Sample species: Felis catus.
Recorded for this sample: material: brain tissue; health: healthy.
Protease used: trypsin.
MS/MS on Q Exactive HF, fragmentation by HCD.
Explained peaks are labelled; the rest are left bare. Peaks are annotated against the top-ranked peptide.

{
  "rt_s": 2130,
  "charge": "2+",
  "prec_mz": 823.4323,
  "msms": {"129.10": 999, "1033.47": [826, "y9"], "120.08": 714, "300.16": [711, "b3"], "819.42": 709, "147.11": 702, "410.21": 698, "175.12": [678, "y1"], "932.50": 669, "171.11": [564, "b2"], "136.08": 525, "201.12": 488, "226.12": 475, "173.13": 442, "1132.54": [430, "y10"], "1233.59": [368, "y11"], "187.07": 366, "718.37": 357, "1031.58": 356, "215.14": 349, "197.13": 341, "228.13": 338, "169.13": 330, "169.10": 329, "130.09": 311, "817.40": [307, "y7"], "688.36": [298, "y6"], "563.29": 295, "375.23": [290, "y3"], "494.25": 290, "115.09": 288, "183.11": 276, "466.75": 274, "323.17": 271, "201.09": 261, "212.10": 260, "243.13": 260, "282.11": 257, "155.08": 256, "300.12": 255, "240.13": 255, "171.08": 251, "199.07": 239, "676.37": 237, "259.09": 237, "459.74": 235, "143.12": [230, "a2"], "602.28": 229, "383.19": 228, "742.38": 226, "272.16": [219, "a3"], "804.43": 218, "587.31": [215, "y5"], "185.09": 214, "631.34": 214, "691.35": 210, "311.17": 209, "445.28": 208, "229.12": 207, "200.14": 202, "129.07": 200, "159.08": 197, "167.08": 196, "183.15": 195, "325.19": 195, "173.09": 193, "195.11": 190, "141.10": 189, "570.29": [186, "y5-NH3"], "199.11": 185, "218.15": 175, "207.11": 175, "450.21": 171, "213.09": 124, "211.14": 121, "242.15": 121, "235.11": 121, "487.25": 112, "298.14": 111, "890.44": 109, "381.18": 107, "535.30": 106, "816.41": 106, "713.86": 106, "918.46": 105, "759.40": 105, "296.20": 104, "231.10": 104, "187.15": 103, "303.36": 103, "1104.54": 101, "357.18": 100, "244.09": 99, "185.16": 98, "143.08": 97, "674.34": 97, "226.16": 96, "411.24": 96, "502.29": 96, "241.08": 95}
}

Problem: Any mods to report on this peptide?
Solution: None.

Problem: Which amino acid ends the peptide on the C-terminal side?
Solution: Arginine, i.e. R.

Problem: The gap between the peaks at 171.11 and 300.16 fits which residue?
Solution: Peak-to-peak difference 129.05; matches glutamate (E), residue mass 129.04.

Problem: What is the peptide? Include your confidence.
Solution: LGELTVTDETPDSLR, 99%